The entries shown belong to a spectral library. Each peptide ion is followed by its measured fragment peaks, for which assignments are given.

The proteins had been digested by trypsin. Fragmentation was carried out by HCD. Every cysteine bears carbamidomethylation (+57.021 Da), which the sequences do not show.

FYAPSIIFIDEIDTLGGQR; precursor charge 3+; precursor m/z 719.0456
156.422;9
159.092;21
167.082;17
169.098;17 int(AP)
169.134;17
173.128;13 int(SI-CO)
175.119;25 y1
181.381;12
183.112;10 int(SI-H2O)
197.129;17 int(TL-H2O)
199.071;12
199.181;20
201.124;24 int(SI)
204.988;14
205.374;11
215.137;11 int(TL)
227.103;20
229.118;17 int(ID)
233.165;15
238.121;13
244.091;15
245.078;25 int(DE)
245.132;13
280.166;20 int(PSI-H2O)
283.145;49 a2
298.175;17 int(PSI)
311.140;34 b2
341.145;18
360.198;22 y3
377.157;16
417.220;100 y4
496.277;17
530.305;25 y5
558.334;38
616.689;17
631.351;75 y6
661.333;22 b6-H2O
680.352;19
708.396;23
731.434;17
746.382;83 y7
783.366;17
792.418;29 b7
795.428;28 y14++
859.464;41 y8
908.646;19
991.544;47
1103.537;46 y10
Posterior probability: 0.99

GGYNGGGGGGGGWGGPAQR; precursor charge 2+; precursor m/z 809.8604
127.051;6
130.718;4
136.067;10
136.076;100 Y immonium
152.826;4
161.168;4
163.258;5
172.072;8 int(NG)
175.119;30 y1
193.098;8
229.093;7 int(NGG)
233.093;8
260.323;6
278.113;35 b3
286.115;9 int(NGGG)
297.160;7
303.180;14 y2
326.112;15
335.135;9 int(GYN)
347.136;13
359.199;10
374.216;10 y3
387.132;8
392.156;7 b4
404.159;16
422.142;9
432.152;10 b5-NH3
444.151;10
461.176;12
471.269;20 y4
489.175;10 b6-NH3
528.287;31 y5
585.310;75 y6
605.291;8
771.391;26 y7
801.354;10 precursor-NH3++
828.409;28 y8
885.437;40 y9
942.456;42 y10
999.474;50 y11
1056.503;35 y12
1113.522;58 y13
1170.528;44 y14
1171.549;26
1227.565;63 y15
1341.605;18 y16
Posterior probability: 0.99

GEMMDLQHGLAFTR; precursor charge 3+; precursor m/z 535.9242
120.081;17 F immonium
124.040;15
129.103;6
136.076;23
141.066;50
147.113;7
159.077;67 a2
175.119;18 y1
183.150;5
187.071;52 b2
187.090;19
195.089;4 int(HG)
197.129;7
201.124;17 int(DL-CO)
215.139;7
221.104;5
229.118;8 int(DL)
235.093;15 int(MM-CO)
242.150;14 int(LQ)
244.166;5
247.075;20 int(MD)
249.098;8
259.140;6 y2-NH3
263.088;9 int(MM)
276.167;9 y2
283.145;18
299.062;6
318.112;8 b3
357.177;6 int(DLQ)
360.158;9 int(MDL)
378.116;32 int(MMD)
379.209;8 int(LQH)
381.197;10
401.222;44 y7++
406.209;4 y3-NH3
423.235;14 y3
436.222;5
447.734;8
456.247;17 y8-H2O++
456.741;22 y8-NH3++
491.201;4 b9-H2O++
494.275;27 y4
504.275;5
521.794;12 y9++
551.250;8
570.796;7 y10-NH3++
579.308;34 y10++
597.279;4
607.356;16 y5
636.318;7 y11-NH3++
644.827;35 y11++
664.379;100 y6
675.358;6
710.348;21 y12++
761.387;20
784.420;5
801.436;87 y7
804.398;9
903.471;7
912.474;10 y8-NH3
913.455;4
929.496;23 y8
1042.577;6 y9
1157.608;12 y10
Posterior probability: 0.99